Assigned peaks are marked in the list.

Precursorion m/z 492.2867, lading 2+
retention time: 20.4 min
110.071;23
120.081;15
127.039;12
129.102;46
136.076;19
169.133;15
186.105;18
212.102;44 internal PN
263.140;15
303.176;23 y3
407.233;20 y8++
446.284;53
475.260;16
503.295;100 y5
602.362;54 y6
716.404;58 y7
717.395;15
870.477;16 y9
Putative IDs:
#1 LGPNVSIGAR (prob. 99%)
Mods: none
Chemical formula: C42H74N14O13
Calculated mass: 982.5560 Da
Share of listed intensity explained: 56%
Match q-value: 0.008
Source protein: Mannose-1-phosphate guanyltransferase (AFUA_6G07620, Q4WN49)
Position in protein: 371-380
Measured neutral mass: 982.559 Da

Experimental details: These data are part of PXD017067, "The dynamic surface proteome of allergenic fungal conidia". Proteolytic enzyme: trypsin. Acquisition was done on Q Exactive.